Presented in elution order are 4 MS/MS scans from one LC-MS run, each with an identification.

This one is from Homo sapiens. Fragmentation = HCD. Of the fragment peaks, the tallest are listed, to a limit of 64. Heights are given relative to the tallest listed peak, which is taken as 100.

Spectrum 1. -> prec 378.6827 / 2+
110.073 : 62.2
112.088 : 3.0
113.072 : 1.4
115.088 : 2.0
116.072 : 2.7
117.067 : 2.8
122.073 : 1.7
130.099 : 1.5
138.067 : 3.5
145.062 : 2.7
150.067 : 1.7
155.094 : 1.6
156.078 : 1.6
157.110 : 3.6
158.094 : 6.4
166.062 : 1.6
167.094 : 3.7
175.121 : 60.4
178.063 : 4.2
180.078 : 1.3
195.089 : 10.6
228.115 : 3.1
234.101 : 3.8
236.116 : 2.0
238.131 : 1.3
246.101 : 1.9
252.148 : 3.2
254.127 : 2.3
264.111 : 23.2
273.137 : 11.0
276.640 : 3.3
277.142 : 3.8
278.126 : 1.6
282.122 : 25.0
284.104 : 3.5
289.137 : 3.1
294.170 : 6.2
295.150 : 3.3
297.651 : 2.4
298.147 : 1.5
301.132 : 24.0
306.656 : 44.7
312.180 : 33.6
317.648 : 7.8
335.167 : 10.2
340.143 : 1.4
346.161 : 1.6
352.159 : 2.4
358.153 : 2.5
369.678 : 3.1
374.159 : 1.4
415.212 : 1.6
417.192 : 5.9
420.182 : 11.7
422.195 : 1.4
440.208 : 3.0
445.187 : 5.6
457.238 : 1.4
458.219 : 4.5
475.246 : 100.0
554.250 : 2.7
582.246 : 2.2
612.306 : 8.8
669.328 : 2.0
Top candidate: SGHYHR (prob. 0.98)
Backbone bonds with an ion: 5 of 5
From protein: Serine/threonine-protein phosphatase CPPED1 (CPPED1, Q9BRF8)
Order not shown by the fragments: none
Peak identities: 110.07 is imm. H | 112.09 is imm. R-NH3 | 117.07 is a2+ | 145.06 is b2+ | 157.11 is y1-H2O+ | 158.09 is y1-NH3+ | 167.09 is internal GH-CO | 175.12 is y1+ | 195.09 is internal GH | 254.13 is a3+ | 264.11 is b3-H2O+ | 273.14 is internal HY-CO | 282.12 is b3+ | 294.17 is y2-H2O+ | 295.15 is y2-NH3+ | 301.13 is internal HY | 306.66 is y4++ | 312.18 is y2+ | 335.17 is y5++ | 358.15 is internal GHY | 369.68 is precursor-H2O++ | 417.19 is a4+ | 445.19 is b4+ | 457.24 is y3-H2O+ | 458.22 is y3-NH3+ | 475.25 is y3+ | 554.25 is a5+ | 582.25 is b5+ | 612.31 is y4+ | 669.33 is y5+

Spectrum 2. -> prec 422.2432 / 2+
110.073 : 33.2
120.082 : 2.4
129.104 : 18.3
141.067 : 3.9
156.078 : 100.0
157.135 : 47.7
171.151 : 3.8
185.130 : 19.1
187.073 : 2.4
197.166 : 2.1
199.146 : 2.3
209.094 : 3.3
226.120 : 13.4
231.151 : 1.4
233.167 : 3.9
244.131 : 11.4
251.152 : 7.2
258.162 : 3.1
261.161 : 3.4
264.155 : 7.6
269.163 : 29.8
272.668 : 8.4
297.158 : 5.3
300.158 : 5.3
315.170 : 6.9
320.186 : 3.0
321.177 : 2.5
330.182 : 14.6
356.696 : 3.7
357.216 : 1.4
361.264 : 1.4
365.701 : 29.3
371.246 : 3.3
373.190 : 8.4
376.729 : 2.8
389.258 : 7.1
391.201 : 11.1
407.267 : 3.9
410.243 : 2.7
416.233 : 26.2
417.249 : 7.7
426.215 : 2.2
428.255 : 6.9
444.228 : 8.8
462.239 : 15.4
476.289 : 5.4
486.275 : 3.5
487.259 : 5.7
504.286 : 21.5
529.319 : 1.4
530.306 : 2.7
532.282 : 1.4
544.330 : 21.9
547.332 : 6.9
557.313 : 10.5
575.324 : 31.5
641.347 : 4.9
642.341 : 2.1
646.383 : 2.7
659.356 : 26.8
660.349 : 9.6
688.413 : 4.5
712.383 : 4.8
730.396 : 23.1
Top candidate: LADKFIH (prob. 0.99)
Backbone bonds with an ion: 6 of 6
From protein: Serine/threonine-protein phosphatase CPPED1 (CPPED1, Q9BRF8)
Order not shown by the fragments: none
Peak identities: 110.07 is imm. H | 120.08 is imm. F | 156.08 is y1+ | 157.14 is a2+ | 185.13 is b2+ | 187.07 is internal AD | 233.17 is internal FI-CO | 244.13 is internal DK | 251.15 is y2-H2O+ | 261.16 is internal FI | 264.16 is y4-NH3++ | 269.16 is y2+ | 272.67 is y4++ | 300.16 is b3+ | 315.17 is internal ADK | 321.18 is y5-H2O++ | 330.18 is y5++ | 356.70 is y6-H2O++ | 365.70 is y6++ | 389.26 is internal KFI | 391.20 is internal DKF | 410.24 is b4-H2O+ | 416.23 is y3+ | 428.26 is b4+ | 462.24 is internal ADKF | 504.29 is internal DKFI | 544.33 is y4+ | 547.33 is a5+ | 557.31 is b5-H2O+ | 575.32 is b5+ | 641.35 is y5-H2O+ | 659.36 is y5+ | 688.41 is b6+ | 712.38 is y6-H2O+ | 730.40 is y6+

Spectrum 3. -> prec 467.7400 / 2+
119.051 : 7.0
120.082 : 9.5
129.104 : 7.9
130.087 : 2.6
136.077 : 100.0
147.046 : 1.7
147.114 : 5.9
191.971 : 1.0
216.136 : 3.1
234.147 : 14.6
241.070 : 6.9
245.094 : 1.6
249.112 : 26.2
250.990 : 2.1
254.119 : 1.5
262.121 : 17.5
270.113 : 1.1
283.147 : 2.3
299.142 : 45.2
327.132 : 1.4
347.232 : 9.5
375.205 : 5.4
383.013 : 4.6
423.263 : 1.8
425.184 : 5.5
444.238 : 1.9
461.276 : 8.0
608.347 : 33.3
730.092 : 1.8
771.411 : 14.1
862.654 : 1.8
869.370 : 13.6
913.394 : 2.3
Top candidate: YYFNLSK (prob. 0.99)
Backbone bonds with an ion: 6 of 6
From protein: Serine/threonine-protein phosphatase CPPED1 (CPPED1, Q9BRF8)
Order not shown by the fragments: none
Peak identities: 120.08 is imm. F | 129.10 is y1-H2O+ | 130.09 is y1-NH3+ | 136.08 is imm. Y | 147.11 is y1+ | 216.14 is y2-H2O+ | 234.15 is y2+ | 262.12 is internal FN | 299.14 is a2+ | 347.23 is y3+ | 375.21 is internal FNL | 425.18 is internal YFN | 461.28 is y4+ | 608.35 is y5+ | 771.41 is y6+

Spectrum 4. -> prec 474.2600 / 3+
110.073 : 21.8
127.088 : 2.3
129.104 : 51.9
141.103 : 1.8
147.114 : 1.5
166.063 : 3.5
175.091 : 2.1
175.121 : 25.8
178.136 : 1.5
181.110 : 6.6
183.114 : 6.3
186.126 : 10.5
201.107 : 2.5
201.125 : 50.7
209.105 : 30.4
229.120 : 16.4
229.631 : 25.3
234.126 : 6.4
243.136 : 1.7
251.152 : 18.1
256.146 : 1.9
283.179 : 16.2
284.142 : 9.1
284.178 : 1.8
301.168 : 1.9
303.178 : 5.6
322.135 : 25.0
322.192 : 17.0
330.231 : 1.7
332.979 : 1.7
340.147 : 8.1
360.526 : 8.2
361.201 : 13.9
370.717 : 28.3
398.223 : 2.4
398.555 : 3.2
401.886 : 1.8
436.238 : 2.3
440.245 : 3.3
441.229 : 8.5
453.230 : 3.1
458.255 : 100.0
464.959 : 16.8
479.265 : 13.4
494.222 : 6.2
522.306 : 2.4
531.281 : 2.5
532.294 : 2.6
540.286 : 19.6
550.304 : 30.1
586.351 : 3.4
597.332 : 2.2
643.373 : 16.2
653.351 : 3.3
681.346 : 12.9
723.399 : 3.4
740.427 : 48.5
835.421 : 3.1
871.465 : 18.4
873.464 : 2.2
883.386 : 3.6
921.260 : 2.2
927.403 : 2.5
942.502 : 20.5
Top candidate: DLIHAMPGKPWR (prob. 0.99)
Backbone bonds with an ion: 10 of 11
From protein: Serine/threonine-protein phosphatase CPPED1 (CPPED1, Q9BRF8)
Order not shown by the fragments: D1-L2
Peak identities: 110.07 is imm. H | 175.12 is y1+ | 181.11 is internal HA-CO | 186.13 is internal GK | 201.13 is a2+ | 209.11 is internal HA | 229.12 is b2+ | 229.63 is y3++ | 251.15 is internal IH | 256.15 is internal PW-CO | 283.18 is internal PGK | 284.14 is internal PW | 322.19 is y5++ | 340.15 is internal HAM | 360.53 is y9+++ | 361.20 is y2+ | 370.72 is y6++ | 398.22 is y10+++ | 398.56 is y10+++ isotope | 436.24 is y7++ | 440.25 is y3-H2O+ | 441.23 is y3-NH3+ | 453.23 is internal IHAM | 458.26 is y3+ | 479.27 is b4+ | 522.31 is a5+ | 532.29 is b5-H2O+ | 540.29 is y9++ | 550.30 is b5+ | 586.35 is y4+ | 643.37 is y5+ | 653.35 is a6+ | 681.35 is b6+ | 723.40 is y6-NH3+ | 740.43 is y6+ | 835.42 is b8+ | 871.47 is y7+ | 942.50 is y8+